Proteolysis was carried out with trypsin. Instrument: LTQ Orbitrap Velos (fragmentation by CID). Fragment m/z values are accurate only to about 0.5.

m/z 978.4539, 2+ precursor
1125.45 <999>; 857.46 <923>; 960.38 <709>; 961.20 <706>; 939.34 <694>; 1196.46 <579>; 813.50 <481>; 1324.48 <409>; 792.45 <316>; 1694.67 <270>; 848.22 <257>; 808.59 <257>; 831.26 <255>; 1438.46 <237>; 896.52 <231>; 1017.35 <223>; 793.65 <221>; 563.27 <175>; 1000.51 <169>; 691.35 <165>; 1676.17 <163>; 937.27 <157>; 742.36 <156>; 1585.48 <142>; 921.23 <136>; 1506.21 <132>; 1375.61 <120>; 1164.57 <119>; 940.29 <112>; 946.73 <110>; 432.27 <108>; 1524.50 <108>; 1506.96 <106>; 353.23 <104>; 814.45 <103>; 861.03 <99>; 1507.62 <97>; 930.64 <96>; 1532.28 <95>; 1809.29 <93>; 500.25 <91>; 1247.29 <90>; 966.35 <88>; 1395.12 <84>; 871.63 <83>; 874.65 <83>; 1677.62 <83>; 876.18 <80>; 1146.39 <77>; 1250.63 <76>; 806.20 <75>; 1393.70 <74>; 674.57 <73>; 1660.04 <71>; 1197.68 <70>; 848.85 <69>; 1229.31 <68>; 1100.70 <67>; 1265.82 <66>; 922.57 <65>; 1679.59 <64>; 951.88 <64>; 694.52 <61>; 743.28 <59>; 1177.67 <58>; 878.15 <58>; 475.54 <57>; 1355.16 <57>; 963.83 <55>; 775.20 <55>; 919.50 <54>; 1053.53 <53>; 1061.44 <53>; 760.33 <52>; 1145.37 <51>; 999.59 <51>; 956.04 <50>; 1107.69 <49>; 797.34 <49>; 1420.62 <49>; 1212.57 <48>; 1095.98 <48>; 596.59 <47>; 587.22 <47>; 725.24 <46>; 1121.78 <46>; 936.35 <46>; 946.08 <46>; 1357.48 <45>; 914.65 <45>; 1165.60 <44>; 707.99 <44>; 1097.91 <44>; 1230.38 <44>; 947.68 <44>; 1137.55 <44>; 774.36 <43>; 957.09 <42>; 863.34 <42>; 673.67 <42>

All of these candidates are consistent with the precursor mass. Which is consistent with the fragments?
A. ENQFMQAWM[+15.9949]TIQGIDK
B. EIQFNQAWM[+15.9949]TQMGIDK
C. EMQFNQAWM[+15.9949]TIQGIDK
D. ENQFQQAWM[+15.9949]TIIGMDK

Choice B, EIQFNQAWM[+15.9949]TQMGIDK. In terms of matched b and y ions, the counts are 8 for A, 20 for B, 9 for C and 6 for D.

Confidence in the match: 0.99
Fragment ions: b3-H2O = 353.23 | y4 = 432.27 | b4-H2O = 500.25 | y5 or y9++ = 563.27 | y6 = 691.35 | b6-H2O = 742.36 | b6 = 760.33 | y7-H2O = 774.36 | y7-NH3 = 775.20 | y7 = 792.45 | b7 = 831.26 | y14++ = 857.46 | y8 = 939.34 | y8 iso1 = 940.29 | b8 = 1017.35 | y9 = 1125.45 | b9-H2O = 1146.39 | b9 = 1164.57 | b9 iso1 = 1165.60 | y10 = 1196.46 | y11 = 1324.48 | b11-H2O = 1375.61 | y12-H2O = 1420.62 | y12 = 1438.46 | b12-NH3 = 1507.62 | b12 = 1524.50 | b14-NH3 = 1677.62 | b14 = 1694.67